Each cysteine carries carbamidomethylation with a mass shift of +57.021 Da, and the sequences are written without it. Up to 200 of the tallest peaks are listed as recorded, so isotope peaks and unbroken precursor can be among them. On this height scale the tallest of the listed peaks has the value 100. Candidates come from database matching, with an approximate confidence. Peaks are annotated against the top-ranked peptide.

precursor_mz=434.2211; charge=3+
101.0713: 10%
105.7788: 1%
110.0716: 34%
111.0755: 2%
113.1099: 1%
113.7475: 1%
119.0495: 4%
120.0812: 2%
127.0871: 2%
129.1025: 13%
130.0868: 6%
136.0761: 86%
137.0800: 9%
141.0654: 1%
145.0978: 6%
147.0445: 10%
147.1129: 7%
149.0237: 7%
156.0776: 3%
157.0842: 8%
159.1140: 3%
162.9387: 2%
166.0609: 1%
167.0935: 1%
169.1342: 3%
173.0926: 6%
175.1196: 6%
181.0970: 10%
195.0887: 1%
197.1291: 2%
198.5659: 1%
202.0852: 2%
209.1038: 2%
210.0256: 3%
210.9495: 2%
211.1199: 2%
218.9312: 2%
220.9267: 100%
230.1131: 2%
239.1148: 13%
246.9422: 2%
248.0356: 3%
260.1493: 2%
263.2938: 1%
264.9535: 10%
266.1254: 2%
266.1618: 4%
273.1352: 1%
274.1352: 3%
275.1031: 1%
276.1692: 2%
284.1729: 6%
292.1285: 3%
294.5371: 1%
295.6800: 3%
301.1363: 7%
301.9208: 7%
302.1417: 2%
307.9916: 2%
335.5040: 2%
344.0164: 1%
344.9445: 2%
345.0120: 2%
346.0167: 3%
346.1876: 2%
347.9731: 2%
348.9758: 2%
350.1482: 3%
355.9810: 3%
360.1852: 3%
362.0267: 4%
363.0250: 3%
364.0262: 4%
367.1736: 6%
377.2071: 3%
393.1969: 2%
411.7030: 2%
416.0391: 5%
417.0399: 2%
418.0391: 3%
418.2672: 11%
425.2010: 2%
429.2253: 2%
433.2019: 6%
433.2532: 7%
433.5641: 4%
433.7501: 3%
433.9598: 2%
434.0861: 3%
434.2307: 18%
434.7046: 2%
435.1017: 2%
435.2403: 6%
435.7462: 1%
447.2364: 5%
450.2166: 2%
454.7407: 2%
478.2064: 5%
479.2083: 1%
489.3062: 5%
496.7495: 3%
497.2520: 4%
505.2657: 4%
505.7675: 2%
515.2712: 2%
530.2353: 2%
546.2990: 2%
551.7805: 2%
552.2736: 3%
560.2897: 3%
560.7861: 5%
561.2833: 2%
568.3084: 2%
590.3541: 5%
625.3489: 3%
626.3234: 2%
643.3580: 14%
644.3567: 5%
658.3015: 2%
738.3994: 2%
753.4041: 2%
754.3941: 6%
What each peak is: immonium Y (136.0761), immonium H (110.0716), y5 (643.3580), y1-18 (129.1025), immonium Q (101.0713), immonium Y M+1 (137.0800), y1 (147.1129), internal QTH (367.1736), y6-17 (754.3941), y1-17 (130.0868), y2 (284.1729), y9-17^2+ (560.7861), y3 (447.2364), y5 M+1 (644.3567), internal PVYH (497.2520), y2-18 (266.1618), y8^2+ (505.2657), y9-18^2+ (560.2897), y8-17^2+ (496.7495), b2 (292.1285), y5-17 (626.3234), y4 (546.2990), y9-17^2+ M+1 (561.2833), y8^2+ M+1 (505.7675), y7^2+ (454.7407), b5 (658.3015), y3-18 (429.2253), b4 (530.2353), immonium H M+1 (111.0755), b2-17 (275.1031)
Call: YQTHQPVYHK
Confidence in the match: 0.99
PTMs: none | Elemental formula: C60H85N17O16 | Calculated monoisotopic mass: 1299.6360 Da | Error: +4.2 ppm | Explained intensity: 38% | Backbone bonds with an ion: 8 of 9 | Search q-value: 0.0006 | Neutral mass: 1299.641 Da

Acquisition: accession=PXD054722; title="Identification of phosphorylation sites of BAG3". Sample source (organism): Homo sapiens. The study asks which BAG3 residues are phosphorylated by CaMKII, a kinase activated during proteasome inhibition. FLAG-tagged BAG3 was co-expressed in HEK293 cells with an empty Myc vector or with CaMKIIβ or CaMKIIδ (D-S) Myc constructs. BAG3 was then immunopurified and its phosphosites were mapped by LC-MS/MS. Conditions of this sample: strain: HEK293; material: cells; genotype: BAG3-FLAG + CaMKIIδ(D-S)-Myc overexpression; extract: anti-FLAG immunoprecipitate, BAG3 gel band, trypsin digest. The digest was prepared with trypsin. Acquisition: HCD on Q Exactive.